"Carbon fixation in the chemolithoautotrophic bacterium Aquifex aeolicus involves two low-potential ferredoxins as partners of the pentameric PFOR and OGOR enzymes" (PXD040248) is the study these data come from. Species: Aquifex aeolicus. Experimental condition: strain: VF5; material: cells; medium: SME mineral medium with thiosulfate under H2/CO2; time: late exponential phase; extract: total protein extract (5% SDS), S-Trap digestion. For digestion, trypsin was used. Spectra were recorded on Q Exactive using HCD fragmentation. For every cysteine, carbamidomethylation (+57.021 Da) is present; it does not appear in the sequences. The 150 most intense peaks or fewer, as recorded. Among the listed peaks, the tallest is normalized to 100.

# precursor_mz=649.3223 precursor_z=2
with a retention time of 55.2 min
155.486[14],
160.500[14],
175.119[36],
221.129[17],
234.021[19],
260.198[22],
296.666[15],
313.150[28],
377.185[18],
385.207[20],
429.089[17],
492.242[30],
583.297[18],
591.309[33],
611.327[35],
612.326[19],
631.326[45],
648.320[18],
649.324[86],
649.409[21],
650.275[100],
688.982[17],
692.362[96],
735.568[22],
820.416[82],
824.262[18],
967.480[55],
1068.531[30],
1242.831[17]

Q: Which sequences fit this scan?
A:
1) AGTTFQTVSTER 0.99

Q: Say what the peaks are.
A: [(175.119, "y1"), (313.150, "b4-H2O"), (377.185, "int. TFQ"), (492.242, "y4"), (591.309, "y5"), (649.324, "precursor++"), (692.362, "y6"), (820.416, "y7"), (967.480, "y8"), (1068.531, "y9")]

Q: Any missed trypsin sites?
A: Missed cleavages: none.

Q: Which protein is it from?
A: RCK C-terminal domain-containing protein (aq_2028, O67822), residues 72 to 83.